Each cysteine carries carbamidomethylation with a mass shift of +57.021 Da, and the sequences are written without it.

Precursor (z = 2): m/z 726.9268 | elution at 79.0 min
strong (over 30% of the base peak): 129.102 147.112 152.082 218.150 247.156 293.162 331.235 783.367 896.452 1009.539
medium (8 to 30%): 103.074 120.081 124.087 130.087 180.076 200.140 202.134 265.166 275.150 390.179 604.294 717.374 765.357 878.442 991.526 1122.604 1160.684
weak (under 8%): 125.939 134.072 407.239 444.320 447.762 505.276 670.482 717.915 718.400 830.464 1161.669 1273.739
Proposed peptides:
1. [Acetyl]-HLDFLDILLLAK (90%)
Mods: acetylation on the N-terminus | Molecular formula: C70H113N15O18 | Monoisotopic mass: 1451.8388 Da | Backbone bonds with an ion: 8 of 11 | Measured neutral mass: 1451.839 Da
Fragment annotation: 120.081 (immonium F), 129.102 (y1-H2O), 130.087 (y1-NH3), 147.112 (y1), 152.082 (a1), 180.076 (b1), 200.140 (y2-H2O), 218.150 (y2), 265.166 (a2), 275.150 (b2-H2O), 293.162 (b2), 331.235 (y3), 390.179 (b3-H2O), 444.320 (y4), 505.276 (b8^2), 670.482 (y6), 717.915 (prec-H2O^2), 718.400 (prec-NH3^2), 765.357 (b6-H2O), 783.367 (b6), 878.442 (b7-H2O), 896.452 (b7), 991.526 (b8-H2O), 1009.539 (b8), 1122.604 (b9), 1160.684 (y10)

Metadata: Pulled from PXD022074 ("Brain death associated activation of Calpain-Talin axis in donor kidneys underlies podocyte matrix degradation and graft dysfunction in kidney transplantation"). The sample comes from Homo sapiens. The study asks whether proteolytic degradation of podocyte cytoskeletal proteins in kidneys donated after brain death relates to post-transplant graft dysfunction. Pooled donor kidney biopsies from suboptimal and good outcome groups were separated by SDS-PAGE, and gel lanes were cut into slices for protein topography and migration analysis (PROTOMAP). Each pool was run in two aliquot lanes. The sample: run type: fraction series; material: kidney cortex biopsy, pooled; fraction: gel slice 13. Digestion protease: trypsin. The instrument in this experiment was Q Exactive HF.